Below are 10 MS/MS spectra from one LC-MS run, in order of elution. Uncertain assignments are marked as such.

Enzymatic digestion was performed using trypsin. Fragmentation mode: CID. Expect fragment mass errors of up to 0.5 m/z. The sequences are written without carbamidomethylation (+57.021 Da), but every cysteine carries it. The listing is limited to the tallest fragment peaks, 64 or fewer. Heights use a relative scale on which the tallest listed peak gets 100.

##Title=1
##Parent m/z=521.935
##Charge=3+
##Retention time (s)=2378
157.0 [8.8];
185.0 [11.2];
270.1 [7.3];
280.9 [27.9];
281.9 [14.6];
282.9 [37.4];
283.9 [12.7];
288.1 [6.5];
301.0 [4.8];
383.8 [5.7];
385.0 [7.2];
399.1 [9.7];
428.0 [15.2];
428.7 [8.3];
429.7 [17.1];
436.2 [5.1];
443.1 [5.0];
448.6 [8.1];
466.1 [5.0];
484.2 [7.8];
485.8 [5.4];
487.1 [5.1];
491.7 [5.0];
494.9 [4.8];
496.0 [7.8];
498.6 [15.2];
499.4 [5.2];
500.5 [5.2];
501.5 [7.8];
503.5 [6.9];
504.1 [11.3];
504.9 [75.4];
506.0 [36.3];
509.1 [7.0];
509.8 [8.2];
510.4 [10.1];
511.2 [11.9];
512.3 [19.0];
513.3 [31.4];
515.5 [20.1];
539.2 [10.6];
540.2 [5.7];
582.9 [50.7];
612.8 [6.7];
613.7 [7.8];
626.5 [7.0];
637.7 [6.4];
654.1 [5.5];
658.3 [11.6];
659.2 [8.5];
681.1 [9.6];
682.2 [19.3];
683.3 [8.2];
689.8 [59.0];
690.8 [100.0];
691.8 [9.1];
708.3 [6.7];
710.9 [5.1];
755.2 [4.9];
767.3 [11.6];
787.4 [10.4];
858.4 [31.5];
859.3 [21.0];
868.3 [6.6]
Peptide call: APAEEVGIEEPPPTK [highly likely]
Calculated monoisotopic mass: 1562.7828 Da
Peak identities: y5++ at 270.1 | y7++ at 399.1 | b9++ at 448.6 | y9++ at 484.2 | b10-H2O++ at 504.1 | b10++ at 513.3 | y5 at 539.2 | b7 at 654.1 | b8 at 767.3

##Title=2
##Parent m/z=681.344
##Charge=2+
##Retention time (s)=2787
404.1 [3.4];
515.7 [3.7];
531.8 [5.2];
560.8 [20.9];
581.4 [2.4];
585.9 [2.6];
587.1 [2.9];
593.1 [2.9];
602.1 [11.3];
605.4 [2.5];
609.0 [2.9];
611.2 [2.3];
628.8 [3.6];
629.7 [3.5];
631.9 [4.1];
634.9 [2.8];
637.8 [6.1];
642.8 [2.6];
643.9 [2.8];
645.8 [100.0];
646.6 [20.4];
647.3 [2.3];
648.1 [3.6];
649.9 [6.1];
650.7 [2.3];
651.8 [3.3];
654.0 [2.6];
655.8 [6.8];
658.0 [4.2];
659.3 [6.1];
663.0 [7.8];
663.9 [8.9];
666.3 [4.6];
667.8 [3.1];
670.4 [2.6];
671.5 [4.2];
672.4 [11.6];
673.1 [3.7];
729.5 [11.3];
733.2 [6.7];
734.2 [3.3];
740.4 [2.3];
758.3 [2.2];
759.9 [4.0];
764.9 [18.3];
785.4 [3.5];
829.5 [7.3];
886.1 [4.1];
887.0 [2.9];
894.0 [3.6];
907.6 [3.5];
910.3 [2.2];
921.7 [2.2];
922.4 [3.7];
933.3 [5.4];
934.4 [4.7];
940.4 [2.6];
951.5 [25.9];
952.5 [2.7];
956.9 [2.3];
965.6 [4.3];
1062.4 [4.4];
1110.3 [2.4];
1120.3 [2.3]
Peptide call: EAVESLEEAGLSK [highly likely]
Calculated monoisotopic mass: 1360.6722 Da
Peak identities: y4 at 404.1 | y6-NH3 at 587.1 | b6-H2O at 611.2 | prec-H2O++ at 672.4 | y7 at 733.2 | y7 M+1 at 734.2 | b7 at 758.3 | y10 at 1062.4

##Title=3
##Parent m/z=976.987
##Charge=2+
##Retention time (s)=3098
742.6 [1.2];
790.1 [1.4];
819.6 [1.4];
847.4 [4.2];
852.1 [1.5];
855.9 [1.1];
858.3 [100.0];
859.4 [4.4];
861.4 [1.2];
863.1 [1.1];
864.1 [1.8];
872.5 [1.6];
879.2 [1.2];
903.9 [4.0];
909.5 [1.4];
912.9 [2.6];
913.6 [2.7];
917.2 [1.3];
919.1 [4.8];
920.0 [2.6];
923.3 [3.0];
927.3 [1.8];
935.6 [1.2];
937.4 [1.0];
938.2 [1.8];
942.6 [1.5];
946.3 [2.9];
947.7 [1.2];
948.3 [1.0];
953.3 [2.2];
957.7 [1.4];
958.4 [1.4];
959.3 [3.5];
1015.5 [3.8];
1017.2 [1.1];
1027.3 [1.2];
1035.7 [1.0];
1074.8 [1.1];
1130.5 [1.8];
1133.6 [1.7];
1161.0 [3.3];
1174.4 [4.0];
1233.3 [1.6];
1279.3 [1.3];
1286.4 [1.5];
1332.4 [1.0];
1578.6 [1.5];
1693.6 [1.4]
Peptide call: DTQLHLDDALRGQDDLK [about even] or DTQLHLDDAIRGQDDLK [about even]
Leucine and isoleucine cannot be told apart here.
Peak identities (first sequence): b15++ at 847.4 | b16++ at 903.9 | y9 at 1015.5

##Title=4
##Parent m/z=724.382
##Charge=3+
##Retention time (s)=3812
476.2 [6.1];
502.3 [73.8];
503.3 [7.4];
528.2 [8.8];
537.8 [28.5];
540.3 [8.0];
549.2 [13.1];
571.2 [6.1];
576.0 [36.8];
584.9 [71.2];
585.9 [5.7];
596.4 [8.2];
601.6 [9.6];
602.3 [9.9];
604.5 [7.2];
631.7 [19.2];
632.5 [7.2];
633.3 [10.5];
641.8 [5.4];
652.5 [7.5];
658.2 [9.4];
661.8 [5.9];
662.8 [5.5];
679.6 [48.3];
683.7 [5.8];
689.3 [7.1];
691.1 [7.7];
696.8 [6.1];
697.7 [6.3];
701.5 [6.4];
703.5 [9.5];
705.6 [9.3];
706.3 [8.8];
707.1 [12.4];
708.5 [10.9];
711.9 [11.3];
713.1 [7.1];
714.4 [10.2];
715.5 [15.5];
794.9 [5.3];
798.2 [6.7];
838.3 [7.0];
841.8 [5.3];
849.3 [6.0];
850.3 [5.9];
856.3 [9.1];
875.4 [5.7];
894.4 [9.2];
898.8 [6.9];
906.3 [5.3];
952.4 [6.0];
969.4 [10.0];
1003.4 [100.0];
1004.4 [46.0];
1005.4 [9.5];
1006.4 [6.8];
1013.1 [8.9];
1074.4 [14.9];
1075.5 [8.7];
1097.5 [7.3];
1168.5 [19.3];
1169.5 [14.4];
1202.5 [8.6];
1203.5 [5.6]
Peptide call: ELKDQELIQAPGPESELFK [highly likely]
Calculated monoisotopic mass: 2170.1158 Da
Peak identities: y9++ at 502.3 | y10++ at 537.8 | b9++ at 549.2 | b10++ at 584.9 | y11++ at 602.3 | b11++ at 633.3 | y12++ at 658.2 | b12++ at 661.8 | b7-H2O at 838.3 | y7 at 849.3 | b7 at 856.3 | y8 at 906.3 | b8-NH3 at 952.4 | b8 at 969.4 | y9 at 1003.4 | y9 M+1 at 1004.4 | b18++ at 1013.1 | y10 at 1074.4 | y10 M+1 at 1075.5 | b9 at 1097.5 | b10 at 1168.5 | b10 M+1 at 1169.5 | y11 at 1202.5 | y11 M+1 at 1203.5

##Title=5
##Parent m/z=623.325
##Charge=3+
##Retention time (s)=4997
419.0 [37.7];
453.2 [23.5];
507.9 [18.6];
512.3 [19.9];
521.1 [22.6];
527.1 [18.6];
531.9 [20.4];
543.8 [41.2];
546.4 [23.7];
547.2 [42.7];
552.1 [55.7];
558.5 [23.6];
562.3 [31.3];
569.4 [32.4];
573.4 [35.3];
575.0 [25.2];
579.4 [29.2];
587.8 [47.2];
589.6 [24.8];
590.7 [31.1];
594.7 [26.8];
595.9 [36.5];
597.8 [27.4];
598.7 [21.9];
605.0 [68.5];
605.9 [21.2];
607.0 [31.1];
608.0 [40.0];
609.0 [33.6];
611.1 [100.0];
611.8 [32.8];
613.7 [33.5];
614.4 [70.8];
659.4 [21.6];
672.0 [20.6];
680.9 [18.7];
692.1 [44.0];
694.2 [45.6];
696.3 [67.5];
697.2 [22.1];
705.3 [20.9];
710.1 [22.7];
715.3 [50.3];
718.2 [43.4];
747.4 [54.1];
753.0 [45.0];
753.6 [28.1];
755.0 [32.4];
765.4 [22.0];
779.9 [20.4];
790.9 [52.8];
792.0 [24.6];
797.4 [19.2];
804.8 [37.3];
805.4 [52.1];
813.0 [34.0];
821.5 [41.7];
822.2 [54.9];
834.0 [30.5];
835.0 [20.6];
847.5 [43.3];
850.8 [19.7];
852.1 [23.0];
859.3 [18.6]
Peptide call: ILDPYITSEAAFQMLR [highly likely]
Calculated monoisotopic mass: 1866.9550 Da
Peak identities: y3 at 419.0 | y4 at 547.2 | b10++ at 552.1 | b11++ at 587.8 | y5 at 694.2 | b6 or y12++ at 715.3 | y6 at 765.4 | b14++ at 790.9 | y14++ at 821.5 | b15++ at 847.5

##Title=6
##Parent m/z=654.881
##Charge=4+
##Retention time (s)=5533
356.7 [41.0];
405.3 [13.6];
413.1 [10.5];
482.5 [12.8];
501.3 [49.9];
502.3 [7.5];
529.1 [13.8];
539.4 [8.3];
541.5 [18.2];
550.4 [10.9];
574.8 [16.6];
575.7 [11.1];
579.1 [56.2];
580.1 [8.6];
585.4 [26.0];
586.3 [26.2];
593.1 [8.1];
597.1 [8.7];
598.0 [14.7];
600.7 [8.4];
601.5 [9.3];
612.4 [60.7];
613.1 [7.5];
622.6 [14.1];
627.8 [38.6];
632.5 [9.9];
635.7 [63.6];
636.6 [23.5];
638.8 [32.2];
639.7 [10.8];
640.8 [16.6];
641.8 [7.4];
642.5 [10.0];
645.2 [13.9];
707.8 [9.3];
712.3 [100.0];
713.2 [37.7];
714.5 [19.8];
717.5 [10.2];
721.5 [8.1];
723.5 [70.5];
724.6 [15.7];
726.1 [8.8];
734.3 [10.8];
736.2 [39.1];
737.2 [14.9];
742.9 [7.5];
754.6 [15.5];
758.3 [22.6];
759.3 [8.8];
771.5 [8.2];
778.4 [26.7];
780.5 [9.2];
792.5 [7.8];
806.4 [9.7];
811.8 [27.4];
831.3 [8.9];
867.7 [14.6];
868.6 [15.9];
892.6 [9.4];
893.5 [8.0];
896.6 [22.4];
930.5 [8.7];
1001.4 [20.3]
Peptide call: AVPPEEIPPAVAPSIPLLLPLPEEK [highly likely]
Calculated monoisotopic mass: 2615.4826 Da
Peak identities: y6++ at 356.7 | y3 at 405.3 | b10++ at 501.3 | b12++ at 586.3 | y6 at 712.3 | y6 M+1 at 713.2 | y13++ at 723.5 | b7 at 736.2 | b7 M+1 at 737.2 | y17++ at 892.6 | b18++ at 896.6 | b9 at 930.5 | b10 or b20++ at 1001.4

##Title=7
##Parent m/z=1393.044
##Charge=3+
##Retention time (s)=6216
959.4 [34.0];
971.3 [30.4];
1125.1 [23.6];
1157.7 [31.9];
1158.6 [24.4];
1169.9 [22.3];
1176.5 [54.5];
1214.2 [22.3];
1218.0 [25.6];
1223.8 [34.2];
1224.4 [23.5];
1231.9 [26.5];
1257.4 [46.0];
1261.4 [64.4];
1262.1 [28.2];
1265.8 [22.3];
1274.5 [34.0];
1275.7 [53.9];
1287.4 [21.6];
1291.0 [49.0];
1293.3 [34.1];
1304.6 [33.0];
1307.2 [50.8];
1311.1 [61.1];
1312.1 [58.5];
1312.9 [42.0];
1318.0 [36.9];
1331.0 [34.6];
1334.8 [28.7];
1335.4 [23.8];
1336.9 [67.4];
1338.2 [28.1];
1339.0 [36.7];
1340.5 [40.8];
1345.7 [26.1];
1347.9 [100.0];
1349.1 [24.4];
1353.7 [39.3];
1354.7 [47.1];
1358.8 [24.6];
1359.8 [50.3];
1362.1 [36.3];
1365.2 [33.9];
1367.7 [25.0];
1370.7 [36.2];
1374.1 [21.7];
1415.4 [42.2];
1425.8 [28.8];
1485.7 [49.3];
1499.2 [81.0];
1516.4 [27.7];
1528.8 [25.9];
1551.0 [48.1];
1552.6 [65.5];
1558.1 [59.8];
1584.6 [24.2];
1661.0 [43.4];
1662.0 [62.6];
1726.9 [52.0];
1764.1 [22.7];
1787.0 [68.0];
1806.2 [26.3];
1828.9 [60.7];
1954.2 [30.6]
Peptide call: MLLADQGQSWKEEVVTIDTWMQGLLKPTCLYGQLPK [about even]
Peak identities: y19++ at 1125.1 | y10 at 1176.5 | b21++ or b32+++ at 1231.9 | b33+++ or y33+++ at 1274.5 | y11 at 1304.6 | y28++ at 1661.0

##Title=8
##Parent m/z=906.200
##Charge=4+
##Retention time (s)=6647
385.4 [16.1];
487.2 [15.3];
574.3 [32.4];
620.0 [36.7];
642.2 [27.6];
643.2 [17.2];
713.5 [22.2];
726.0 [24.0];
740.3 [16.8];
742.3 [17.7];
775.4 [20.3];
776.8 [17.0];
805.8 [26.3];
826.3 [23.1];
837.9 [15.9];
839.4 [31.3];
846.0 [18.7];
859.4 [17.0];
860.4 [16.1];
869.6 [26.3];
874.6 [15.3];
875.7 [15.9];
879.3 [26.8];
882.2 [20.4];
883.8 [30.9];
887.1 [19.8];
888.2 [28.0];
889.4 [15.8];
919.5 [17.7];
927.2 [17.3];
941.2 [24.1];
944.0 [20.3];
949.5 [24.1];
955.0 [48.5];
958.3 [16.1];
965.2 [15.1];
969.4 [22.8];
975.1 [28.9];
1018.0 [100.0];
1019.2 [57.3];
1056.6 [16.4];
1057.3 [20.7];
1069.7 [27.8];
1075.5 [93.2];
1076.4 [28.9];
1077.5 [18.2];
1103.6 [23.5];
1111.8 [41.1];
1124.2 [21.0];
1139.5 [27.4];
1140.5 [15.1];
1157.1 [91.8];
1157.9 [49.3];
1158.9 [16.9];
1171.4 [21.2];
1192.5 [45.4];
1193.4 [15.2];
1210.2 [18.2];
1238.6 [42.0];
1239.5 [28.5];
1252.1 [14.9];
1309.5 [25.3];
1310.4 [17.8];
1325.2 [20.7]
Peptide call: DLILLVNDTAAVAYDPMENECYLTALAEQIPR [highly likely]
Calculated monoisotopic mass: 3620.7742 Da
Peak identities: b12++ at 620.0 | y5 at 642.2 | y6 at 713.5 | y7 at 826.3 | y14++ at 839.4 | b8-NH3 or y8-H2O at 879.3 | y16++ or a9 at 969.4 | y17++ at 1018.0 | y18++ at 1075.5 | y10 at 1111.8 | b11 at 1139.5 | b11 M+1 at 1140.5 | y19++ at 1157.1 | y20++ at 1192.5 | b12 at 1238.6 | b12 M+1 at 1239.5 | b13 at 1309.5 | b13 M+1 at 1310.4

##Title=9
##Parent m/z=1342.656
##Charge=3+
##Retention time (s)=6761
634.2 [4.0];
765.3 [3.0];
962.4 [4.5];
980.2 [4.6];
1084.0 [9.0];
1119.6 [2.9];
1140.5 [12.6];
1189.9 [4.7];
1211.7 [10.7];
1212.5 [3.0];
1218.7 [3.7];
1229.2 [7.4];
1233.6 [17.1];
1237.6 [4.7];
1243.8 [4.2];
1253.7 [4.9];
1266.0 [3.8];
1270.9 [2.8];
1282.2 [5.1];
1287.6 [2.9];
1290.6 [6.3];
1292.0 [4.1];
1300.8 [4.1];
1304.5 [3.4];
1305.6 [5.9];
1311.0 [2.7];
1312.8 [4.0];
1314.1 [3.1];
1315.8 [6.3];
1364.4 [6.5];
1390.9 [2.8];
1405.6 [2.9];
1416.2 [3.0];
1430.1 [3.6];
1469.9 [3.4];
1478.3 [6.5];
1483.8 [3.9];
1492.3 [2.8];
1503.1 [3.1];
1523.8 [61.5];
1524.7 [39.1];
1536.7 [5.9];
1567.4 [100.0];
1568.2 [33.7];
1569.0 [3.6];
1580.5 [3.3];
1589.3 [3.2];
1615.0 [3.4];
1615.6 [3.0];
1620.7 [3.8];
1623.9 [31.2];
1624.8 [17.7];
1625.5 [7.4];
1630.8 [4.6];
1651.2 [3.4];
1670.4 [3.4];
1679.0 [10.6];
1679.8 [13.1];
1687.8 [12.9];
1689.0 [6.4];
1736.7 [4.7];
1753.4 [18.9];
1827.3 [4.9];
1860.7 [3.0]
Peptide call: EEDFMQLSPQELISVISNDSLNVEKEEVVFEAVMK [highly likely]
Calculated monoisotopic mass: 4024.9537 Da
Peak identities: b5-H2O at 634.2 | b8-H2O at 962.4 | y19++ at 1084.0 | y20++ at 1140.5 | y22++ at 1233.6 | y27++ at 1523.8 | y13 at 1536.7 | y28++ at 1567.4 | y29++ at 1623.9 | b14-NH3 at 1630.8 | y30-H2O++ at 1679.0 | y30-NH3++ at 1679.8 | y30++ at 1687.8 | y31++ at 1753.4

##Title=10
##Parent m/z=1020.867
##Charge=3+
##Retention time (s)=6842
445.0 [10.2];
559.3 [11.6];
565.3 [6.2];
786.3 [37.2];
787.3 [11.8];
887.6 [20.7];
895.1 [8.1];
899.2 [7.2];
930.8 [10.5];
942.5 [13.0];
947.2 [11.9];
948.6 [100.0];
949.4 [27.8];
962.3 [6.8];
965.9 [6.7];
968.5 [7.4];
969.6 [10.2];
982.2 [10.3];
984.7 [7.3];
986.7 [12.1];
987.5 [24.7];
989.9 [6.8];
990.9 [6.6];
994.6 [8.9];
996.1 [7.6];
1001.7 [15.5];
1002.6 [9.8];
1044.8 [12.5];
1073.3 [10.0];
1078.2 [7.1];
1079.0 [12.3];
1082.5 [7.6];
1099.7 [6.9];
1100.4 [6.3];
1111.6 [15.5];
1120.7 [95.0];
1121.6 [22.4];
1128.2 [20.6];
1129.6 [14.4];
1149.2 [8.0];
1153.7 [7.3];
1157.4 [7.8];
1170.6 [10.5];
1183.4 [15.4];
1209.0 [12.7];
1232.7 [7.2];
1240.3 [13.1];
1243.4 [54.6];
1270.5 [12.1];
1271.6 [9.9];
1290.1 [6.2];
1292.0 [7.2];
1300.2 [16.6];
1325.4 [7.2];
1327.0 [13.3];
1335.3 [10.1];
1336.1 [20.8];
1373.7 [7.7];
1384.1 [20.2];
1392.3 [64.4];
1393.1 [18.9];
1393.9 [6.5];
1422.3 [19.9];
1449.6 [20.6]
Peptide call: ASGSSAPSSTPGTVSLSTARTTPAPGTATSVKK [highly likely]
Calculated monoisotopic mass: 3059.5735 Da
Peak identities: y9++ at 445.0 | y10-NH3 at 942.5 | y31+++ at 968.5 | b12 at 987.5 | b24-H2O++ at 1078.2 | y25++ at 1209.0 | y26-H2O++ at 1243.4 | b30-H2O++ at 1335.3 | b31++ at 1393.9